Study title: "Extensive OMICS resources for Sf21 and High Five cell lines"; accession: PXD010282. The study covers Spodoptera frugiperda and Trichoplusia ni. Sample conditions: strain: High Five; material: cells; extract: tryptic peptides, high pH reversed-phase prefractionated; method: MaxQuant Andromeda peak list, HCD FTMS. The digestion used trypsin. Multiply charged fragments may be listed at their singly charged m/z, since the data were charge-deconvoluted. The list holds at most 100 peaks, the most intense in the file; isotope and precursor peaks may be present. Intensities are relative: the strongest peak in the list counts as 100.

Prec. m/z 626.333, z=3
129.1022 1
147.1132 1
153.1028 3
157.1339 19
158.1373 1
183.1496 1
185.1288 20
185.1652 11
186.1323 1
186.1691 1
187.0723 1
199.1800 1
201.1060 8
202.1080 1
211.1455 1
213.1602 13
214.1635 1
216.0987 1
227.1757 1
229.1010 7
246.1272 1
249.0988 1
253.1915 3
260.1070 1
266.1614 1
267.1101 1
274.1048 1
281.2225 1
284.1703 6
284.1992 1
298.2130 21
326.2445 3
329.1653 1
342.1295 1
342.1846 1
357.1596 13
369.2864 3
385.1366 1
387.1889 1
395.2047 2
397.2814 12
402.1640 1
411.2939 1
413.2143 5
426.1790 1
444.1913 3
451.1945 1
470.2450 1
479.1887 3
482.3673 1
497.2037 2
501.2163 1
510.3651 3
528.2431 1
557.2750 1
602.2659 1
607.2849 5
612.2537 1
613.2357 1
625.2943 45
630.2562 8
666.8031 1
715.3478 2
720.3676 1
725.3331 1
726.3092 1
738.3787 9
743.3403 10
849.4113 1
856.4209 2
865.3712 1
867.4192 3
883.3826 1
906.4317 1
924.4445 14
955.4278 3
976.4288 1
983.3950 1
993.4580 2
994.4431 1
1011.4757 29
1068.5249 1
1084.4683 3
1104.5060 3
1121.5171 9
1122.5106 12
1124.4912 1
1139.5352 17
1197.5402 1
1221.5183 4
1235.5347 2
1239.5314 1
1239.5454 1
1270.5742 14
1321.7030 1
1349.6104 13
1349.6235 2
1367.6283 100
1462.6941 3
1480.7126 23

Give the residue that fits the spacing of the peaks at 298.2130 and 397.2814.
Spacing 99.0684 -> valine (V), residue mass 99.0684.

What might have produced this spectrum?
1. ALIVIPMQSGEIPDEHK, 99%

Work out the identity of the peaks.
147.1132 is y1, 284.1703 is y2, 413.2143 is y3, 528.2431 is y4, 738.3787 is y6, 867.4192 is y7, 924.4445 is y8, 1011.4757 is y9, 1139.5352 is y10, 1270.5742 is y11, 1367.6283 is y12, 1480.7126 is y13, 185.1288 is b2, 298.2130 is b3, 397.2814 is b4, 510.3651 is b5, 129.1022 is y1-H2O, 266.1614 is y2-H2O, 395.2047 is y3-H2O, 607.2849 is y5-H2O, 720.3676 is y6-H2O, 849.4113 is y7-H2O, 906.4317 is y8-H2O, 993.4580 is y9-H2O, 994.4431 is y9-NH3, 1121.5171 is y10-H2O, 1122.5106 is y10-NH3, 1349.6104 is y12-H2O, 1462.6941 is y13-H2O, 157.1339 is a2, 369.2864 is a4, 482.3673 is a5, 183.1496 is internal IP-CO, 185.1652 is internal IV-CO, 187.0723 is internal GE, 199.1800 is internal LI-CO, 201.1060 is internal PM-CO, 211.1455 is internal IP, 213.1602 is internal IV, 216.0987 is internal QS, 227.1757 is internal LI, 229.1010 is internal PM, 249.0988 is internal EH-H2O, 260.1070 is internal MQ, 267.1101 is internal EH, 274.1048 is internal SGE, 326.2445 is internal LIV, 342.1295 is internal PDE, 342.1846 is internal IPM, 357.1596 is internal PMQ, 387.1889 is internal SGEI, 402.1640 is internal QSGE, 444.1913 is internal PMQS, 470.2450 is internal IPMQ, 479.1887 is internal PDEH, 501.2163 is internal PMQSG, 630.2562 is internal PMQSGE, 158.1373 is a2 M+1, 186.1323 is b2 M+1, 186.1691 is internal IV-CO M+1, 202.1080 is internal PM-CO M+1, 214.1635 is internal IV M+1

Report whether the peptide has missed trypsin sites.
Count: 0.

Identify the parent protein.
Probable splicing factor, arginine/serine-rich 7 isoform X1 (LOC118266089, A0A2H1VGH1, Spodoptera frugiperda), residues 85 to 101 (not unique: other genes encoding it, 1).